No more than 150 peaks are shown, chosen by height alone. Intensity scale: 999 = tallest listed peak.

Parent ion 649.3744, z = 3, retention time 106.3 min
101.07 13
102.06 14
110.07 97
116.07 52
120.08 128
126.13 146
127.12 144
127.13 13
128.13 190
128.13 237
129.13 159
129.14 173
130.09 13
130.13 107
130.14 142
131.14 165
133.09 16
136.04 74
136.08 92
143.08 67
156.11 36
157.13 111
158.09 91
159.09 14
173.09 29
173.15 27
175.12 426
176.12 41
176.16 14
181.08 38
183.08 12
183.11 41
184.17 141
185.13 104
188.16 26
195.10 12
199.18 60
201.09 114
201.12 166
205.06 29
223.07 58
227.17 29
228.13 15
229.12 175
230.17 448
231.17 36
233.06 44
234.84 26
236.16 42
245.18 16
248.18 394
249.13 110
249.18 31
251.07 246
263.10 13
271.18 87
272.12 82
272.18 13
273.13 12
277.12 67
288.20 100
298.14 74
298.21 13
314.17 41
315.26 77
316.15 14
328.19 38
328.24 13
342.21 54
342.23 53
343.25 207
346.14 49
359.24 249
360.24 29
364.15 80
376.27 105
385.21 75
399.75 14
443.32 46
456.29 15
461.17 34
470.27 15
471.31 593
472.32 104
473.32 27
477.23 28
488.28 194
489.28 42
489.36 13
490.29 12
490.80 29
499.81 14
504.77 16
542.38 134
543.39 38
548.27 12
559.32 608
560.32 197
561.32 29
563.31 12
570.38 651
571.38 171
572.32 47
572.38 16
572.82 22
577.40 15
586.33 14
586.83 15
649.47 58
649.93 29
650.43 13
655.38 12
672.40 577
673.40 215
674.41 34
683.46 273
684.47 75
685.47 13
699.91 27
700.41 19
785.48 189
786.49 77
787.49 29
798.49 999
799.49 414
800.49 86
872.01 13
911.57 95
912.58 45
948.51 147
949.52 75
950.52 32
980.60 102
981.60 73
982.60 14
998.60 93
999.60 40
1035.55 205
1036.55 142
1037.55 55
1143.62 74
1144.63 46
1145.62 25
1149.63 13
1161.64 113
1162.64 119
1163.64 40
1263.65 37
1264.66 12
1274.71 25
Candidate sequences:
  [TMT6plex]-IQVIDISM[Dioxidation]ILAEAIR 0.90
Modified residues: a TMT 6/10/11-plex tag on the N-terminus and dioxidation on M8
Molecular formula: C83[13C]4H153N20[15N]O26S
Calculated monoisotopic mass: 1945.1121 Da
Matched intensity: 86%
Observed mass: 1945.101 Da
Identified fragments:
175.12  y1
288.20  y2
359.24  y3
488.28  y4
559.32  y5
672.40  y6
785.48  y7
948.51  y8
1035.55  y9
1263.65  y11
343.25  b1
471.31  b2
570.38  b3
683.46  b4
798.49  b5
911.57  b6
998.60  b7
1161.64  b8
1274.71  b9
158.09  y1-NH3
271.18  y2-NH3
342.21  y3-NH3
470.27  y4-H2O
655.38  y6-NH3
980.60  b7-H2O
1143.62  b8-H2O
315.26  a1
443.32  a2
542.38  a3
157.13  int. LA-CO
173.09  int. AE-CO
183.08  int. AE-H2O
183.11  int. IS-H2O
185.13  int. LA
199.18  int. IL-CO
201.09  int. AE
201.12  int. IS
223.07  int. SM[Dioxidation]-CO
227.17  int. IL
228.13  int. QV
229.12  int. ID
233.06  int. SM[Dioxidation]-H2O
249.13  int. M[Dioxidation]I-CO
251.07  int. SM[Dioxidation]
272.12  int. AEA
277.12  int. M[Dioxidation]I
298.14  int. DIS-H2O
298.21  int. ILA
314.17  int. LAE
316.15  int. DIS
328.19  int. VID
346.14  int. ISM[Dioxidation]-H2O
364.15  int. ISM[Dioxidation]
385.21  int. LAEA
477.23  int. ISM[Dioxidation]I
101.07  Imm-Q
102.06  Imm-E
230.17  cleaved tag
126.13  reporter ion
127.12  reporter ion
127.13  reporter ion
128.13  reporter ion
128.13  reporter ion
129.13  reporter ion
129.14  reporter ion
130.13  reporter ion
130.14  reporter ion
131.14  reporter ion
176.12  y1 iso1
231.17  cleaved tag iso1
272.18  y2-NH3 iso1
273.13  int. AEA iso1
360.24  y3 iso1
472.32  b2 iso1
489.28  y4 iso1
490.29  y4 iso2
543.39  a3 iso1
560.32  y5 iso1
561.32  y5 iso2
571.38  b3 iso1
572.38  b3 iso2
673.40  y6 iso1
674.41  y6 iso2
684.47  b4 iso1
685.47  b4 iso2
786.49  y7 iso1
787.49  y7 iso2
799.49  b5 iso1
800.49  b5 iso2
949.52  y8 iso1
950.52  y8 iso2
981.60  b7-H2O iso1
982.60  b7-H2O iso2
999.60  b7 iso1
1036.55  y9 iso1
1037.55  y9 iso2
1144.63  b8-H2O iso1
1145.62  b8-H2O iso2
1162.64  b8 iso1
1163.64  b8 iso2
1264.66  y11 iso1

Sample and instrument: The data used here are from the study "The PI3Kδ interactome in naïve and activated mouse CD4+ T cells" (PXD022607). The analysed material came from Mus musculus. Streptavidin pull-down of p110δ-AviTag or control from lysates; in-gel trypsin digestion; TMT10plex labelling; high-pH reversed-phase fractionation; nLC-MS/MS on Q Exactive Plus with HCD. The sample: material: CD4+ T cell blasts; extract: streptavidin affinity purification; mixed: p110δ-AviTag vs control pull-down, unstimulated vs TCR-stimulated. The enzyme used for digestion was trypsin. The instrument in this experiment was Q Exactive Plus; ions were fragmented by HCD.